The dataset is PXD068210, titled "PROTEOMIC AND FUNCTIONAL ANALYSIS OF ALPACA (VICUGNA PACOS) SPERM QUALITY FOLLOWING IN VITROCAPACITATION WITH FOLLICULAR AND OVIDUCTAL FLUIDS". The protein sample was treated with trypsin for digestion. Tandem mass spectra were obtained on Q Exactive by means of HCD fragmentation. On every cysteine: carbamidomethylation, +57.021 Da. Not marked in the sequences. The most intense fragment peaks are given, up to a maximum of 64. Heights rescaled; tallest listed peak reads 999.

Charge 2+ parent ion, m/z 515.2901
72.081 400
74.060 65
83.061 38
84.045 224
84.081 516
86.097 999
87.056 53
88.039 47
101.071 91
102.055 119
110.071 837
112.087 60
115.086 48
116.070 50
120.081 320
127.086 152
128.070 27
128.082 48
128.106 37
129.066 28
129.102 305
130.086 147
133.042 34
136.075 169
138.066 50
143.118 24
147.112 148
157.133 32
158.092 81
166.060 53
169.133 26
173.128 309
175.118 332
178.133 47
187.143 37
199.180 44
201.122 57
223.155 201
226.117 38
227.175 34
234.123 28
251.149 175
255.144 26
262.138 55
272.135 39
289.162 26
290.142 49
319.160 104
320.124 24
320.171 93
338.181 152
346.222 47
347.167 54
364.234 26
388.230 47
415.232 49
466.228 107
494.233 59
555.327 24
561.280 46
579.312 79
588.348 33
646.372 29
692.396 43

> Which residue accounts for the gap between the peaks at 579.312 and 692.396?
Between the peaks lies a gap of 113.084, matching leucine or isoleucine (L/I), for which the residue mass is 113.084.

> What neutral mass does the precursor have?
The value is 1028.566 Da, the product of (m/z − 1.00728) and 2.

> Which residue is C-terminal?
Lysine (K)

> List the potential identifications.
SLHILFGN(deam)K
Certainty: confident, 99%

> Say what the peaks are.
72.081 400 ?
74.060 65 ?
83.061 38 ?
84.045 224 ?
84.081 516 immonium K-NH3
86.097 999 immonium L/I
87.056 53 ?
88.039 47 ?
101.071 91 ?
102.055 119 ?
110.071 837 immonium H
112.087 60 ?
115.086 48 ?
116.070 50 ?
120.081 320 immonium F
127.086 152 ?
128.070 27 ?
128.082 48 ?
128.106 37 ?
129.066 28 ?
129.102 305 y(1)-H2O
130.086 147 y(1)-NH3
133.042 34 ?
136.075 169 ?
138.066 50 ?
143.118 24 ?
147.112 148 y(1)
157.133 32 ?
158.092 81 ?
166.060 53 ?
169.133 26 ?
173.128 309 a(2)
175.118 332 ?
178.133 47 ?
187.143 37 ?
199.180 44 IL-CO internal
201.122 57 b(2)
223.155 201 LH-CO internal
226.117 38 ?
227.175 34 IL internal
234.123 28 ?
251.149 175 LH internal
255.144 26 ?
262.138 55 y(2)
272.135 39 ?
289.162 26 ?
290.142 49 ?
319.160 104 y(3)
320.124 24 FGN(deam) internal
320.171 93 b(3)-H2O
338.181 152 b(3)
346.222 47 ?
347.167 54 ?
364.234 26 LHI internal
388.230 47 ?
415.232 49 y(7)^2
466.228 107 y(4)
494.233 59 ?
555.327 24 ?
561.280 46 ?
579.312 79 y(5)
588.348 33 ?
646.372 29 ?
692.396 43 y(6)

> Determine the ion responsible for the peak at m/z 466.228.
At m/z 466.228: y(4), corresponding to the last 4 residues (FGNK), charge 1+.

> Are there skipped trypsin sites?
None present.

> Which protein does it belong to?
Albumin (ALB, A0A6I9IHM8), residues 89 to 97.

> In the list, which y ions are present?
y1, y2, y3, y4, y5, y6 and y7.